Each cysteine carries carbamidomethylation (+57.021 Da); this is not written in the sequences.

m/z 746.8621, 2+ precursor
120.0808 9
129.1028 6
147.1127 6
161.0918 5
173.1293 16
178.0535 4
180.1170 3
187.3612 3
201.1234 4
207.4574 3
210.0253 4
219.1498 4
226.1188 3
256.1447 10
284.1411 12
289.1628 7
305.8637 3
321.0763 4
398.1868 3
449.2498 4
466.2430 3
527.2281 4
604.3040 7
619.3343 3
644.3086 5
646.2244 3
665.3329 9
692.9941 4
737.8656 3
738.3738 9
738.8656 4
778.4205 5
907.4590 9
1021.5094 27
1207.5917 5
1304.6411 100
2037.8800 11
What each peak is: 1304.6411 -> y11, 1021.5094 -> y9, 284.1411 -> internal PW, 256.1447 -> internal PW-CO, 665.3329 -> y6, 907.4590 -> y8, 604.3040 -> y10^2+, 289.1628 -> y3, 778.4205 -> y7, 644.3086 -> y11-NH3^2+, 1207.5917 -> y10, 161.0918 -> a2, 527.2281 -> internal PWNE, 737.8656 -> precursor-H2O^2+
Peptide candidates:
1) STPWNELNYVGGR - confident, 99%
Modifications: none | Chemical formula: C66H97N19O21 | Theoretical neutral mass: 1491.7106 Da | Explained intensity: 64% | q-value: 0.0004 | Measured neutral mass: 1491.710 Da | Cleavage: one end was not made by the enzyme | Stretches of unproven order: S1-T2, N8-V10, G11-R13

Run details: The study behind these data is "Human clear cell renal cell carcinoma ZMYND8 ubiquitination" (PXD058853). The biological source of the sample is Homo sapiens. The study asks how the ubiquitin ligase adaptor SPOP modifies ZMYND8 in clear cell renal cell carcinoma and drives mTOR inhibitor resistance. For this dataset, tagged ZMYND8 was co-expressed with ubiquitin and SPOP in 293T cells and immunopurified (anti-HA or anti-Flag) to map ubiquitination sites. Sample conditions: strain: HEK293T; material: cell lysate immunoprecipitate; genotype: overexpression of tagged ZMYND8, ubiquitin and SPOP. enzyme=trypsin. MS instrument: LTQ Orbitrap Elite. Peaks come from MaxQuant's processed lists, in which most multiply charged fragments are given as 1+.